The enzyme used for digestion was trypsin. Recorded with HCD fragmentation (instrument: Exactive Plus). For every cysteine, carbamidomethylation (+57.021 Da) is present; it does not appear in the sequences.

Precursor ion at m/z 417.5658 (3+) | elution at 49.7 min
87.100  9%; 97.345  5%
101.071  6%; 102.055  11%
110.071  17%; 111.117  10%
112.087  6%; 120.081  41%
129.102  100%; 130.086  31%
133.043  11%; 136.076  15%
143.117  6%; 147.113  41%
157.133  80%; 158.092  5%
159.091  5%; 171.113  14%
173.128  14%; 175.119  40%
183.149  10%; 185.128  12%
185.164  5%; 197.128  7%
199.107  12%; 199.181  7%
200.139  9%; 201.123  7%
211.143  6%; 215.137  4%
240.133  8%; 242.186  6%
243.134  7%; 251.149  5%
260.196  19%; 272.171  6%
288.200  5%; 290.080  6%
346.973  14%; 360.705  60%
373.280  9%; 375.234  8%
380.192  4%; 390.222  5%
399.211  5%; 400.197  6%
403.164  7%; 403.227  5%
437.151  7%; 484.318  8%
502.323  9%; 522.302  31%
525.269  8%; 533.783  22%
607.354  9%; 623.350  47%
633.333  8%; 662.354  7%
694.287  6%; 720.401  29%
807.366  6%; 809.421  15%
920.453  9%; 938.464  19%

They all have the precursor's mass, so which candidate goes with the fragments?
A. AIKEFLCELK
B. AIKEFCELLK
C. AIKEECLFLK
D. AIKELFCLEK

AIKEFCELLK, labeled B.

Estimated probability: 99%
Fragment assignments: imm(E) 102.06, imm(F) 120.08, y(1)-H2O 129.10, y(1)-NH3 130.09, imm(C(cam)) 133.04, y(1) 147.11, a(2) 157.13, b(2) 185.13, y(2)-H2O 242.19, y(2) 260.20, y(3) 373.28, int CEL 403.16, int EFC 437.15, y(4) 502.32, y(8)-NH3 2+ 525.27, y(8) 2+ 533.78, y(5) 662.35, y(6) 809.42, y(7)-H2O 920.45, y(7) 938.46
Probable second peptide in the scan: IPTFSLR/2 at m/z 417.25, with y(1) 175.12, b(2) 211.14, y(2) 288.20, y(3) 375.23, y(4) 522.30, y(5) 623.35, y(6) 720.40